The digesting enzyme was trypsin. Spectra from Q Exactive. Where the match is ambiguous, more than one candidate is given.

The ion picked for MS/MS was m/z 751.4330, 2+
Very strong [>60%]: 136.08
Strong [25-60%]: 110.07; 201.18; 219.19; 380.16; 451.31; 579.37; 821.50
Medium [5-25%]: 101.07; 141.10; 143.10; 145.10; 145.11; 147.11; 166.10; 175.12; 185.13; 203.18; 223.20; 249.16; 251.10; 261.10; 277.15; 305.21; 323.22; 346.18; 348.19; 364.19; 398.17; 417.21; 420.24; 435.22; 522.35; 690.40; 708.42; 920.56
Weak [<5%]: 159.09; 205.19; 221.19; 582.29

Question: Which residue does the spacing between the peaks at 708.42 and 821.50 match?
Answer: Taking the difference yields 113.08, in agreement with leucine or isoleucine (L/I), residue mass 113.08.

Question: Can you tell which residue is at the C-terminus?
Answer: K, that is, lysine.

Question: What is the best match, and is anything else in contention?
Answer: FSYLAVIEGAK[iTRAQ8plex]
Match confidence: high, 99%

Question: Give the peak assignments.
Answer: [(136.08, "Imm-Y"), (185.13, "int LA"), (249.16, "int YL-CO"), (251.10, "int SY"), (277.15, "int YL"), (346.18, "int SYL-H2O"), (348.19, "int YLA"), (364.19, "int SYL"), (380.16, "b3-H2O"), (398.17, "b3"), (435.22, "int SYLA"), (451.31, "y1"), (522.35, "y2"), (579.37, "y3"), (582.29, "b5"), (690.40, "y4-H2O"), (708.42, "y4"), (821.50, "y5"), (920.56, "y6")]

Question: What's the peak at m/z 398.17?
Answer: The ion b3 accounts for m/z 398.17: the first 3 residues (FSY), charge 1+.